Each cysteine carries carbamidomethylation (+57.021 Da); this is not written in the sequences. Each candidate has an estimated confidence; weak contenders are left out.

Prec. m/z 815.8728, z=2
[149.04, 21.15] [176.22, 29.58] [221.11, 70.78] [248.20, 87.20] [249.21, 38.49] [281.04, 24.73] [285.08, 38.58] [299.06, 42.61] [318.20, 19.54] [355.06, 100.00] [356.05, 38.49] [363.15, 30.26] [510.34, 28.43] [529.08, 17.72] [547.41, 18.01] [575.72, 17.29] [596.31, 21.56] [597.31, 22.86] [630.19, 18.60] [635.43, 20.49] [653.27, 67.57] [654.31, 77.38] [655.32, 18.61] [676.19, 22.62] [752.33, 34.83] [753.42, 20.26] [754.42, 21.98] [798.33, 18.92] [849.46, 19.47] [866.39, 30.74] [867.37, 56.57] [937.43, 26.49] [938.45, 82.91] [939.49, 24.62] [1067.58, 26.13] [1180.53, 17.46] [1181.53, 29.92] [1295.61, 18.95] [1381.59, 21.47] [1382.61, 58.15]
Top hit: FTSNNEANVGSFN(+0.98)TK
Conf.: confident
Elemental formula: C69H103N19O27
Monoisotopic mass: 1629.7271 Da
Precursor mass error: +2.4 ppm
Matched intensity: 51%
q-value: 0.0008
Source protein: Apolipoprotein Bb, tandem duplicate 1 isoform X1 (apobb.1, A0A8M2B7H0)
Ion assignments:
- a2, 221.11
- y2, 248.20
- b3-H2O, 318.20
- y3, 363.15
- y4, 510.34
- y5, 597.31
- y6, 654.31
- y6 13C, 655.32
- b6-NH3, 676.19
- y7, 753.42
- y8-H2O, 849.46
- y8, 867.37
- y9, 938.45
- y9 13C, 939.49
- y10, 1067.58
- y11, 1181.53
- y12, 1295.61
- y13, 1382.61

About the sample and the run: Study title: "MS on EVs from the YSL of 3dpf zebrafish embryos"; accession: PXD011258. The analysed material came from Danio rerio. Experimental condition: material: extracellular vesicles. Protease: trypsin. How were the spectra acquired? On LTQ Orbitrap, using HCD. The fragment scans are low resolution (about ±0.5 m/z).